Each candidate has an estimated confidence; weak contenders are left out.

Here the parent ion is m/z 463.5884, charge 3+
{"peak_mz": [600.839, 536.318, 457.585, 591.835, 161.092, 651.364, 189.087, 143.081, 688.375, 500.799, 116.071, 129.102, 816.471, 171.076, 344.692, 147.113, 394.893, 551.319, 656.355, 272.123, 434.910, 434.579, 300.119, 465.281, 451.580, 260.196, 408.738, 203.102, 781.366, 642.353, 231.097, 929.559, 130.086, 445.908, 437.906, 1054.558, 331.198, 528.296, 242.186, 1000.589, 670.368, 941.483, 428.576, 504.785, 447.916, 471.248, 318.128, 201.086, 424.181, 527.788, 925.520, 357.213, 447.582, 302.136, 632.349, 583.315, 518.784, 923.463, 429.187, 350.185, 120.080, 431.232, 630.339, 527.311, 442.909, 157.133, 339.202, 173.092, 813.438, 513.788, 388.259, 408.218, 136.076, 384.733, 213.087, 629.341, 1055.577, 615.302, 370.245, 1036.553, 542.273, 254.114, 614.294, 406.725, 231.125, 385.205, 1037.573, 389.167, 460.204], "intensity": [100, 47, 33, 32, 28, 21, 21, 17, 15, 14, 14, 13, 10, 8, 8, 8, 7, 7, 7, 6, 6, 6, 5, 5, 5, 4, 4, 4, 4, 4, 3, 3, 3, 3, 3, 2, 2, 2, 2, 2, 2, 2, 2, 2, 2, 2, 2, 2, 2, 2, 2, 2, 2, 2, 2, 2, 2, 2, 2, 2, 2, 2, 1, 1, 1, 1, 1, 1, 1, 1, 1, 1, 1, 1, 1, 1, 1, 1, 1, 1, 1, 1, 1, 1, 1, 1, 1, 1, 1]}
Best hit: STEAAIKHYQIK (confidence 0.99)
Formula: C62H101N17O19
Precursor error: -1.9 ppm
Cleavages seen: 11 of 11
Observed mass: 1387.743 Da
Assignments: 129.102 = y1-H2O, 130.086 = y1-NH3, 136.076 = imm(Y), 143.081 = int AA, 147.113 = y1, 161.092 = a2, 171.076 = b2-H2O, 173.092 = int EA-CO, 189.087 = b2, 201.086 = int EA, 203.102 = int TE-CO, 213.087 = int TE-H2O, 231.097 = int TE, 242.186 = y2-H2O, 254.114 = int EAA-H2O, 260.196 = y2, 272.123 = int EAA, 300.119 = b3-H2O, 302.136 = int TEA, 318.128 = b3, 344.692 = y5++, 370.245 = y3-H2O, 385.205 = int EAAI, 388.259 = y3, 389.167 = b4, 408.738 = y6++, 429.187 = int HYQ, 434.579 = y11+++, 434.910 = y11+++ isotope, 457.585 = p-H2O+++, 460.204 = b5, 465.281 = y7++, 500.799 = y8++, 536.318 = y9++, 542.273 = int HYQI, 551.319 = y4, 591.835 = y10-H2O++, 600.839 = y10++, 642.353 = y11-H2O++, 651.364 = y11++, 688.375 = y5, 816.471 = y6, 929.559 = y7, 1000.589 = y8

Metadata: The sample: run type: standard. Fragmentation = HCD. The sample consists of synthetic peptides.